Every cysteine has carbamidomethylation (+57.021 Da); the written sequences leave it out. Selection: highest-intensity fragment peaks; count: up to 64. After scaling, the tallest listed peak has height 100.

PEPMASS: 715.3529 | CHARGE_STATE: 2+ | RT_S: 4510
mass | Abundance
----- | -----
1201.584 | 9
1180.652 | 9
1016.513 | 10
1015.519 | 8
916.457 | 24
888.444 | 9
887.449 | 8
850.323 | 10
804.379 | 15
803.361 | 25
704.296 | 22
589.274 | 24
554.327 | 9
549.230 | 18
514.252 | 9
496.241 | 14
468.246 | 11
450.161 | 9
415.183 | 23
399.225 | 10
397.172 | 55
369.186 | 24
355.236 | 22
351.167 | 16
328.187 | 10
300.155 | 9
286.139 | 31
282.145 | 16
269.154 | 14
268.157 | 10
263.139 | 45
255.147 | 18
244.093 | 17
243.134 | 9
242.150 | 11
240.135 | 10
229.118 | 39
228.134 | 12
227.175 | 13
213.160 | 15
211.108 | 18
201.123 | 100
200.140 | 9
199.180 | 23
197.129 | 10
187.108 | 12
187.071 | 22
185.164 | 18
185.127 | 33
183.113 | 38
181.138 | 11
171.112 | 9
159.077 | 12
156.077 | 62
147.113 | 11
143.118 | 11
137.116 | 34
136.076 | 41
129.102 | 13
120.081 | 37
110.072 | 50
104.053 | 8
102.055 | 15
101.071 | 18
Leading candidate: EVADVLVDGYNVH
Est. probability: 0.99
Monoisotopic mass: 1428.6885 Da; Precursor error: +1.9 ppm; Intensity explained: 58%; Cleavages seen: 10 of 12; Source protein: Mitochondrial disaggregase (CLPB, Q9H078); Residues: 604-616; Species: Homo sapiens
Peak annotations:
- y1, 156.077
- y2, 255.147
- y3, 369.186
- y5, 589.274
- y6, 704.296
- y7, 803.361
- y8, 916.457
- y9, 1015.519
- y11, 1201.584
- b2, 229.118
- b3, 300.155
- b4, 415.183
- b5, 514.252
- b2-H2O, 211.108
- b3-H2O, 282.145
- b4-H2O, 397.172
- b5-H2O, 496.241
- a1, 102.055
- a2, 201.123
- int(VA-CO), 143.118
- int(AD-CO), 159.077
- int(VA), 171.112
- int(VL-CO), 185.164
- int(AD), 187.071
- int(VL), 213.160
- int(VAD), 286.139
- int(DVL), 328.187
- int(ADVL), 399.225
- int(DGYN), 450.161
- immonium H, 110.072
- immonium Y, 136.076

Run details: The sample was taken from Homo sapiens. Recorded for this sample: material: cultured cells; fraction: HILIC fraction 8. Peptide fragmentation: HCD.